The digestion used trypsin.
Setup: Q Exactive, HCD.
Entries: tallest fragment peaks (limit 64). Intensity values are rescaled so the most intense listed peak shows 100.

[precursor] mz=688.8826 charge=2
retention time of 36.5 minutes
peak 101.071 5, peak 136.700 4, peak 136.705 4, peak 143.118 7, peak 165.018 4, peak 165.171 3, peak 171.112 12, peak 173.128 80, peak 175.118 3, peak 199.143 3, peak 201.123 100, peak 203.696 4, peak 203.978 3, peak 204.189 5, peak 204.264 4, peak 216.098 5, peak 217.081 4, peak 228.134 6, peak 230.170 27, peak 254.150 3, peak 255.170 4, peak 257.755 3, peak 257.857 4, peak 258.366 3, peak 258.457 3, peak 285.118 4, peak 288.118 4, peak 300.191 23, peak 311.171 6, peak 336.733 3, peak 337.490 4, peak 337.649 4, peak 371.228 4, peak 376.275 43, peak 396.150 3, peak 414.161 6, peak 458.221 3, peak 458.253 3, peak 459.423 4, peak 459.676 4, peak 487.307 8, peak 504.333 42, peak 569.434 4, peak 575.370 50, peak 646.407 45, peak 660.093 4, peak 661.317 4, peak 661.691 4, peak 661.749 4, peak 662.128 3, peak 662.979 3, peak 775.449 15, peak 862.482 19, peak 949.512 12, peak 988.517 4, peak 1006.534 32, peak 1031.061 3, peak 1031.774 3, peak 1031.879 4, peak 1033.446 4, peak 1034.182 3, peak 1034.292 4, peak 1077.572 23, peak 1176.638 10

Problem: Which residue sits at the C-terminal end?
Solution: K = lysine.

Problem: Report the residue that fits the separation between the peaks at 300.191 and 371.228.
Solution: A difference of 71.037 is observed; it matches alanine (A), residue mass 71.037.

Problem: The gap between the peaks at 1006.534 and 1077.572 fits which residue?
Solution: A gap of 71.038 fits alanine (A), residue mass 71.037.

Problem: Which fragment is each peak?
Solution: 376.275: y1 +K(tmt), 504.333: y2 +Q, 575.370: y3 +A, 646.407: y4 +A, 775.449: y5 +E, 862.482: y6 +S, 949.512: y7 +S, 1006.534: y8 +G, 1077.572: y9 +A, 1176.638: y10 +V, 201.123: b2 +TV, 300.191: b3 +V, 371.228: b4 +A, 487.307: y2-NH3, 988.517: y8-H2O, 173.128: a2, 143.118: internal VA-CO, 171.112: internal VA, 199.143: internal VV, 216.098: internal AGS, 217.081: internal SE, 228.134: internal VAG, 288.118: internal SEA, 101.071: immonium Q, 230.170: cleaved tag

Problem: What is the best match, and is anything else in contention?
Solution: TVVAGSSEAAQK(tmt)
Estimated confidence: near certain, 99%
Close rivals: none

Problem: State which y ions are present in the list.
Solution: y1, y2, y3, y4, y5, y6, y7, y8, y9 and y10.

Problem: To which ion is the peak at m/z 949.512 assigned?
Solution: Identity of m/z 949.512: y7 - the last 7 residues (SSEAAQK), charge 1+.

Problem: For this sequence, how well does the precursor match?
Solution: The m/z calculates to 688.8828, so the error is -0.3 ppm.